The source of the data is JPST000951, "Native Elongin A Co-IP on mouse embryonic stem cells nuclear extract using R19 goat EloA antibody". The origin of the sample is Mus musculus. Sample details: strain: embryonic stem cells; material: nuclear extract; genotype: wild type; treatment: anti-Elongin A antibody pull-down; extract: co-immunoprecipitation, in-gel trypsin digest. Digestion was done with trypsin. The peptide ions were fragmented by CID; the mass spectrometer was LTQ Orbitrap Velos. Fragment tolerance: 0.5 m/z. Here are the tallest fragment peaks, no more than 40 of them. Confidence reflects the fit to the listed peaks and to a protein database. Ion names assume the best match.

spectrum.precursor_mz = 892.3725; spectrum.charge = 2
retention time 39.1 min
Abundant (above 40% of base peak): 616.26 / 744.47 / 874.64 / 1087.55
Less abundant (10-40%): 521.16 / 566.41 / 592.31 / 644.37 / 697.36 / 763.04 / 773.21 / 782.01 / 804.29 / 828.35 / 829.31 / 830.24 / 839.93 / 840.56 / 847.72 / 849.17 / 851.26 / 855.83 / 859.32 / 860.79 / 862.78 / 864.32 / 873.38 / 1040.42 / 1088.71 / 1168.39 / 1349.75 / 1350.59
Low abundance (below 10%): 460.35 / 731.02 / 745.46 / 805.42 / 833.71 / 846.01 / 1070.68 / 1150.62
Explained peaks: 697.36 [y6], 1040.42 [y9], 1168.39 [y10], 616.26 [b5], 744.47 [b6], 873.38 [b7], 1087.55 [b9], 1349.75 [b11], 745.46 [b6 M+1], 1088.71 [b9 M+1]
Interpretation: M[Oxidation]VQQLQEDVDM[Oxidation]EEAS
Confidence: 90%
Modifications: oxidation on M1 and oxidation on M11; Elemental formula: C70H114N18O32S2; Share of listed intensity explained: 35%; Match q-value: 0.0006